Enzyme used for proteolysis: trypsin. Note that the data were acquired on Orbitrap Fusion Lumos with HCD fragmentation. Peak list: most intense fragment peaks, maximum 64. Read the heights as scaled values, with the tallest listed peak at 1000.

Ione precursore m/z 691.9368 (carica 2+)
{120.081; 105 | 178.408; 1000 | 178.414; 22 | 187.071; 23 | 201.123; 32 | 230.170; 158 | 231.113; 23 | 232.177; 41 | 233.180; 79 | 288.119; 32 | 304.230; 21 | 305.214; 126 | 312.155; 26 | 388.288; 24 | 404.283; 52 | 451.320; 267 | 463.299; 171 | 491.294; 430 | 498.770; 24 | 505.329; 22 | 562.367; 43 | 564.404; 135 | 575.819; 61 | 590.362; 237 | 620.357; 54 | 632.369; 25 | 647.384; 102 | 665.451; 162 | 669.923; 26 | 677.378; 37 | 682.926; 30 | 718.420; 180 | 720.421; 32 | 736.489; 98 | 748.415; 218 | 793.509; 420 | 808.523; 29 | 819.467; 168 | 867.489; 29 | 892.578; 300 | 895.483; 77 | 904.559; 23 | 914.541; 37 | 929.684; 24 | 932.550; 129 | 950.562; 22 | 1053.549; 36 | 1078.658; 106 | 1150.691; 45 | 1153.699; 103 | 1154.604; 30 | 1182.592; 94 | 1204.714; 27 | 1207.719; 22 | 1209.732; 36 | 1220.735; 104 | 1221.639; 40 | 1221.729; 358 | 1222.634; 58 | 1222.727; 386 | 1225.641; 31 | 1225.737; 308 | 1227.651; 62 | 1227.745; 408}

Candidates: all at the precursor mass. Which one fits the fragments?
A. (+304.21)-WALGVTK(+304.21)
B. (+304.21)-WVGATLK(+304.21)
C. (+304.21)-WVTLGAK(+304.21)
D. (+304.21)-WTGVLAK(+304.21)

(+304.21)-WVGATLK(+304.21), candidate B.

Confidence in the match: 99%
Explained peaks:
y_1 451.320
y_2 564.404
y_3 665.451
y_4 736.489
y_5 793.509
y_6 892.578
b_1 491.294
b_2 590.362
b_3 647.384
b_4 718.420
b_5 819.467
b_6 932.550
b_6-H2O 914.541
a_1 463.299
a_2 562.367
a_6 904.559
precursor-H2O++ 682.926
intact tag 305.214